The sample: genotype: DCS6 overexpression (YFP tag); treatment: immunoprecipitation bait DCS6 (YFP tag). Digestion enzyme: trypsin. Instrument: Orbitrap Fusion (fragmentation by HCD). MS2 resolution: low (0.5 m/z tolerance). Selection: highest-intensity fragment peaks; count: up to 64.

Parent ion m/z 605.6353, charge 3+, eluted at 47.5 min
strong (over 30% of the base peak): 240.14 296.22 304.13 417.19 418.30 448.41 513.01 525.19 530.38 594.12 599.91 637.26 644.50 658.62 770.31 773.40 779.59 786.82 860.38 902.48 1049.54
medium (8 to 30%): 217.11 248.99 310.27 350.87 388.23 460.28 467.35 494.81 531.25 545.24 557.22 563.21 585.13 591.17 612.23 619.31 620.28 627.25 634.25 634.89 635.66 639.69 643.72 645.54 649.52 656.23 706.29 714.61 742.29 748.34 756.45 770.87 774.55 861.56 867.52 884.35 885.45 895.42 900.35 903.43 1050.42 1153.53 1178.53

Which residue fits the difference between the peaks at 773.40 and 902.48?
Difference 129.08, in line with glutamate (E) (residue mass 129.04).

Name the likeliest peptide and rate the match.
EKELHEFEENLIER
Confidence: 0.99
Other possibilities: none

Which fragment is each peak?
304.13 is y_2 +ER, 417.19 is y_3 +I, 530.38 is y_4 +L, 644.50 is y_5 +N, 773.40 is y_6 +E, 902.48 is y_7 +E, 1049.54 is y_8 +F, 525.19 is y_8^2, 1178.53 is y_9 +E, 658.62 is y_10^2 +H, 779.59 is y_12^2 +EL, 637.26 is b_5, 240.14 is b_2-H2O, 619.31 is b_5-H2O, 748.34 is b_6-H2O, 895.42 is b_7-H2O, 448.41 is b_7-H2O^2, 1153.53 is b_9-H2O, 634.25 is b_10-H2O^2, 756.45 is b_12^2 or y_6-NH3, 885.45 is y_7-NH3 or a_7, 599.91 is p-H2O^3, 418.30 is y_3+i, 531.25 is y_4+i, 645.54 is y_5+i, 774.55 is y_6+i, 903.43 is y_7+i, 1050.42 is y_8+i

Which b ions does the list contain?
b5.

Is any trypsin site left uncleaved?
The sequence shows 1: after K2.

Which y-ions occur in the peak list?
y2, y3, y4, y5, y6, y7, y8, y9, y10 and y12.

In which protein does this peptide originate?
Protein CROWDED NUCLEI 3 (CRWN3, Q9CA42), residues 331 to 344; it is shared, with other genes numbering 3.